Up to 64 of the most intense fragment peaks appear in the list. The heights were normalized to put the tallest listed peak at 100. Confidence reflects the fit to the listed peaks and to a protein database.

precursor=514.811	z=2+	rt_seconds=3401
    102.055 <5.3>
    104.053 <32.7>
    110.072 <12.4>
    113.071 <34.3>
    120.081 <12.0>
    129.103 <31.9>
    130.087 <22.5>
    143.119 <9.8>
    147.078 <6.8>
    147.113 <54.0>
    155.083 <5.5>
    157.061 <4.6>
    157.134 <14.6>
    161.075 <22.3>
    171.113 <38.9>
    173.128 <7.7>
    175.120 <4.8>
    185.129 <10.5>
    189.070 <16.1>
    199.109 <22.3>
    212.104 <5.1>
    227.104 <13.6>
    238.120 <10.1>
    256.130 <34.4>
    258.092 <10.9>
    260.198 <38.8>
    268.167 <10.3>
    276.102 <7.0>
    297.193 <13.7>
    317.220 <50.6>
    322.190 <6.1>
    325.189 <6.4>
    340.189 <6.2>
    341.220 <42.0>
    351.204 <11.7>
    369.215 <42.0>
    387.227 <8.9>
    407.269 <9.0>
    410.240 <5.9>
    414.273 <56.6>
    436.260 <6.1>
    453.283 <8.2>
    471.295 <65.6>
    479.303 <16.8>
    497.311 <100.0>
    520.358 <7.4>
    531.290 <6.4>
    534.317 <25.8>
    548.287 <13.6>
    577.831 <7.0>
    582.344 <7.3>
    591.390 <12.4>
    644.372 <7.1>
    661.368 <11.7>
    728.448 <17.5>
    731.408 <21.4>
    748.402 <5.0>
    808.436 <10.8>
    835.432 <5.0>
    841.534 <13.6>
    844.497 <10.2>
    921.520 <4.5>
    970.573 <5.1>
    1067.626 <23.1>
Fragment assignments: 175.120 is y1 +R; 531.290 is y4 +LNE; 644.372 is y5 +L; 731.408 is y6 +S; 844.497 is y7 +I; 185.129 is b2 +AL; 157.134 is a2; 102.055 is immonium E
Likeliest peptide: ALISLLNER - very likely, 90%
Modified residues: none
Molecular formula: C45H81N13O14
Calculated mass: 1027.6026 Da
Bonds covered: 5 of 8
Source protein: MIOREX complex component 10 (MRX10, Q05648)
Neutral mass: 1027.607 Da
Likely co-fragmented peptide: IGMSSPELHAIFLK/3 at m/z 514.95, with 147.113 is y1; 171.113 is b2; 260.198 is y2; 407.269 is y3; 591.390 is y5; 728.448 is y6; 841.534 is y7; 970.573 is y8; 1067.626 is y9

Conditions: The sample material stems from Saccharomyces cerevisiae. Sample details: material: mitochondria; genotype: wild type; method: Orbitrap Exploris 480, DDA positive mode. The digest was prepared with trypsin. Acquired with HCD fragmentation.